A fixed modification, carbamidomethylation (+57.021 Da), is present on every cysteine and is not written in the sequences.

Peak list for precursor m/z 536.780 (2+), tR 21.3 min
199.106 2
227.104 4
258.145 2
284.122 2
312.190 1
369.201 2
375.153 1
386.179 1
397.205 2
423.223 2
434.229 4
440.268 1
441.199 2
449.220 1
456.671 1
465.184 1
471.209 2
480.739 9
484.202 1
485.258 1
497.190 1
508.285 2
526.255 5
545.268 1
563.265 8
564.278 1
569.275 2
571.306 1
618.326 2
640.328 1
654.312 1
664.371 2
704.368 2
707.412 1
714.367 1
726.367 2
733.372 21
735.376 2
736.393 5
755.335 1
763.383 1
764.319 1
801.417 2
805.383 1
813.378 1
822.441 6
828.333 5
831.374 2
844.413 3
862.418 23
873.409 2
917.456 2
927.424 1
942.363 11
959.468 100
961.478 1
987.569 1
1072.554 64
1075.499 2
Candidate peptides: {"LPEGIESAEK": "firm"}
Modifications: none; Chemical formula: C46H77N11O18; Calculated monoisotopic mass: 1071.5448 Da; Matched intensity: 71%; Cleavages seen: 7 of 9; Protein: Aminotransferase (SAMN05444388_11136, A0A1M5T9E7); Protein positions: 327-336; Taxon: Flavobacterium johnsoniae; Observed mass: 1071.545 Da; Order taken from the database: A8-K10
Explained peaks: 199.106: int. PE-CO | 227.104: int. PE | 258.145: y_2-H2O | 284.122: int. PEG | 312.190: a_3 | 397.205: b_4 | 434.229: y_4 | 563.265: y_5 | 726.367: b_7 | 733.372: y_7 | 844.413: y_8-H2O | 862.418: y_8 | 959.468: y_9 | 1072.554: precursor

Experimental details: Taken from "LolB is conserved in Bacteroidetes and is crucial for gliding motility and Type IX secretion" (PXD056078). The sample was obtained from Flavobacterium johnsoniae. Digestion: trypsin. Spectrometer: timsTOF Pro.